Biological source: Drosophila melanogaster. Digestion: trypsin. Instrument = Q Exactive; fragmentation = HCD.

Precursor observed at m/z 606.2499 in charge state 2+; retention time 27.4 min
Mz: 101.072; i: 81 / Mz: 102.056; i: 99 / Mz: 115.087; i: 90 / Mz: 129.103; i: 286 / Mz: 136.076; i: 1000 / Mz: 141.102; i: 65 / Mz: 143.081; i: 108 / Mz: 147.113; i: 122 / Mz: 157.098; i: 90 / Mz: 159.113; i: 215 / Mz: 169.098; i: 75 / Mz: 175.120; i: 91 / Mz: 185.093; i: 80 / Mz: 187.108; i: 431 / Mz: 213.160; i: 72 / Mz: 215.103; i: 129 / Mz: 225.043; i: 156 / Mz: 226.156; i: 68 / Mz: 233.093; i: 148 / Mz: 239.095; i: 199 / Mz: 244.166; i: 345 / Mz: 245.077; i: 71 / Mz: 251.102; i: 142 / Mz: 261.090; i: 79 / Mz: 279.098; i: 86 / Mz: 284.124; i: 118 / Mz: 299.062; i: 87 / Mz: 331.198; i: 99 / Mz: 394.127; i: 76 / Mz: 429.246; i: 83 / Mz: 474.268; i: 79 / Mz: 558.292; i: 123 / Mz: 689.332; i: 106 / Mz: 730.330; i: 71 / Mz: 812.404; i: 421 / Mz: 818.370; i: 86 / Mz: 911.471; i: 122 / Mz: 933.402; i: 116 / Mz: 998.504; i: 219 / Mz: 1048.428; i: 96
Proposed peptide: YDDEMEGQPK
Conf.: 99%
Runners-up: n/a
Modified residues: none | Chemical formula: C50H74N12O21S | Calculated monoisotopic mass: 1210.4812 Da | Explained intensity: 48% | Precursor neutral mass: 1210.485 Da | Order not fixed by the main ion series: G7-Q8
Identified fragments:
* 101.072 = immonium Q
* 102.056 = immonium E
* 129.103 = y1-H2O
* 136.076 = immonium Y
* 147.113 = y1
* 226.156 = y2-H2O
* 244.166 = y2
* 251.102 = a2
* 261.090 = b2-H2O
* 279.098 = b2
* 394.127 = b3
* 429.246 = y4
* 558.292 = y5
* 689.332 = y6
* 818.370 = y7
* 933.402 = y8
* 1048.428 = y9